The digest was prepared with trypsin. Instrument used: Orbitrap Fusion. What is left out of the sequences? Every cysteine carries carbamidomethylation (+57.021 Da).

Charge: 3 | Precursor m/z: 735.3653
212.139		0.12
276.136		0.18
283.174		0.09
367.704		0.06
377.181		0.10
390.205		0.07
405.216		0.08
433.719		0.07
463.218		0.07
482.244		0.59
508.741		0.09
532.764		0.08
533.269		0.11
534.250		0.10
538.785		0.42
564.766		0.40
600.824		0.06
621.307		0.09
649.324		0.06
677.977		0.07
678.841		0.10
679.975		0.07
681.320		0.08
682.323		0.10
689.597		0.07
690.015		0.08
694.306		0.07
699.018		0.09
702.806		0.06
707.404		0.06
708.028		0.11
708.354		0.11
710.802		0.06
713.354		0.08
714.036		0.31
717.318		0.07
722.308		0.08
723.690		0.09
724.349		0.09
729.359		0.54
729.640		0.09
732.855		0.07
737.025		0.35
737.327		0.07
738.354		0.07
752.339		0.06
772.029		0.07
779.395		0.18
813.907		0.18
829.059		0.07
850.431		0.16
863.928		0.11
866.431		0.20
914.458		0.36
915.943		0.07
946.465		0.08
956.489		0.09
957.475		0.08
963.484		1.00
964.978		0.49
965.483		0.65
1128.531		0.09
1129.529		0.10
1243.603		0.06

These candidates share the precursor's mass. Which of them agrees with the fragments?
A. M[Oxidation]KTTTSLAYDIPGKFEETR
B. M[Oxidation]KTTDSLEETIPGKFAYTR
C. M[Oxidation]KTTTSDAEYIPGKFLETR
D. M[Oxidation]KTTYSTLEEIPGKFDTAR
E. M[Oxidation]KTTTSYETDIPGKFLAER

A; M[Oxidation]KTTTSLAYDIPGKFEETR. Count the b and y ions that match: 20 for A, 5 for B, 6 for C, 5 for D and 5 for E.

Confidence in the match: 99%
Assigned peaks: 963.48 y8, 965.48 b17++ isotope, 482.24 y8++, 729.36 parent-H2O+++, 964.98 b17++, 538.79 y9++, 564.77 b10++, 914.46 y16++, 714.04 parent-CH4SO+++, 866.43 y7, 779.40 b7, 276.14 b2, 850.43 b8, 212.14 b2-CH4SO, 863.93 y15++, 377.18 b3, 534.25 y4, 1129.53 b10 isotope, 956.49 y17-NH3++, 1128.53 b10, 621.31 b11++, 283.17 int PGK, 713.35 y12++, 946.47 y8-NH3, 681.32 y5, 405.22 y3, 463.22 int LAYD, 433.72 y7++, 390.21 b7++